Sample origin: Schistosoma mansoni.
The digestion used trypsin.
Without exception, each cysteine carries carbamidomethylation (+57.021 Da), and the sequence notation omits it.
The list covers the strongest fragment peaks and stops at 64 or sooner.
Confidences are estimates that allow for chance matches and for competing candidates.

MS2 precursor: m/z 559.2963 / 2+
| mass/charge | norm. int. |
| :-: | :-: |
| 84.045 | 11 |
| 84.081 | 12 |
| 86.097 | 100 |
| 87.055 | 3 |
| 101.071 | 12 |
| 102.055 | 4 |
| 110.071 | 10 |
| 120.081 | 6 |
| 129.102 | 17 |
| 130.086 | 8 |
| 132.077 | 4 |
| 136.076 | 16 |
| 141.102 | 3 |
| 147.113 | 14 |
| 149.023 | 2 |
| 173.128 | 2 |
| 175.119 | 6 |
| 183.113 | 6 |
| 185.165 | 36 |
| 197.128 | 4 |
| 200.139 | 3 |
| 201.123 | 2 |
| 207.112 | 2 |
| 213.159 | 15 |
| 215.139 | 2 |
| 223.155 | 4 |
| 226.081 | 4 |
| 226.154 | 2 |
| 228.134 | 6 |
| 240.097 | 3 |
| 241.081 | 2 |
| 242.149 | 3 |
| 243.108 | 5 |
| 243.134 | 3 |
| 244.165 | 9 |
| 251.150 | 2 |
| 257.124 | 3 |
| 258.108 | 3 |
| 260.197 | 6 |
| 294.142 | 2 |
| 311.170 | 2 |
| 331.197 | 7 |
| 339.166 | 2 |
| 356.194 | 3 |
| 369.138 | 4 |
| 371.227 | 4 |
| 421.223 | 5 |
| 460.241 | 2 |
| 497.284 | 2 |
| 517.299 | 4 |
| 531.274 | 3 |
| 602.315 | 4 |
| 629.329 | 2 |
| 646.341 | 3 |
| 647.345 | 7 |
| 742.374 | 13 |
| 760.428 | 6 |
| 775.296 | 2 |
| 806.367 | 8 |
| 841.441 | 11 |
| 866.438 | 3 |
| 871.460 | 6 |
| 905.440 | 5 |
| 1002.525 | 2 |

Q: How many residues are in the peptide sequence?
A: The peptide has 11 residues.

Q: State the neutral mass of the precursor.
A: The expression (m/z − 1.00728) × 2 evaluates to 1116.578 Da.

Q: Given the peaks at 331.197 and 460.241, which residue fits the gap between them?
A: The match is glutamate (E): gap 129.044, residue mass 129.043.

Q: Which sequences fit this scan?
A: VIVGM(+15.99)AAESPK
Reliability: probable, 90%

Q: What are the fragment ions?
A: {"imm. E-H2O": 84.05, "imm. K-NH3": 84.08, "imm. L/I": 86.10, "imm. E": 102.06, "y1-H2O": 129.10, "y1-NH3": 130.09, "y1": 147.11, "a2": 185.17, "b2": 213.16, "y2-H2O": 226.15, "y2": 244.17, "y3": 331.20, "y4": 460.24, "y5": 531.27, "y6": 602.32, "y8-CH4SO": 742.37, "y8": 806.37, "y9-CH4SO": 841.44, "y9": 905.44}

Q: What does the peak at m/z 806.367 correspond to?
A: The peak at m/z 806.367 is the ion y8, which here means the last 8 residues (GMAAESPK), charge 1+.